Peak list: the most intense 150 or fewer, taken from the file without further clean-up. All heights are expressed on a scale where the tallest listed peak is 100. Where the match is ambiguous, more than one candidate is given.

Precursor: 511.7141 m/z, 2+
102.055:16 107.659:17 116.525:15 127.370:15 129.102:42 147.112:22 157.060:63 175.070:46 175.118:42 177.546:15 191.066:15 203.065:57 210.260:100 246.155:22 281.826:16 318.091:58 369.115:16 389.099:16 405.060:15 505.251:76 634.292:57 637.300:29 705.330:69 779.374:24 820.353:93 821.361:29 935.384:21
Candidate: SDDAEC[Carbamidomethyl]AVR
Match confidence: secure
Precursor mass error: +0.2 ppm | Share of listed intensity explained: 56% | Cleavages seen: 6 of 8 | Source protein: lysozyme (LOC116290951, A0A6P8HMR8) | Location: 124-132 | Observed mass: 1021.414 Da | Specificity: one end was not made by the enzyme | Residues whose order the peaks leave open: C6-V8
Labelled peaks:
m/z 102.055: Imm-E
m/z 175.070: a2
m/z 175.118: y1
m/z 203.065: b2
m/z 318.091: b3
m/z 505.251: y4
m/z 634.292: y5
m/z 705.330: y6
m/z 820.353: y7
m/z 821.361: y7+i
m/z 935.384: y8

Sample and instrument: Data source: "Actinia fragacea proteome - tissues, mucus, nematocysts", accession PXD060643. Sample: Actinia fragacea. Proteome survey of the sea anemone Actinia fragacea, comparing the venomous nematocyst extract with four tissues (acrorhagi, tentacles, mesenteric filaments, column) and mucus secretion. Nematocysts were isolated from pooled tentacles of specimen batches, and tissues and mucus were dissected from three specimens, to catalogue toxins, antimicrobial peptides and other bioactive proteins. SDT lysis with sonication (tissues homogenised), FASP with trypsin digestion, C18 desalting; nano-LC-MS/MS on PepMap C18 column, Q Exactive HF, positive mode, data-dependent top-15 acquisition. Sample conditions: extract: SDT buffer protein extract, trypsin digest. The proteins underwent trypsin digestion. Measurements were performed with Q Exactive HF as the instrument.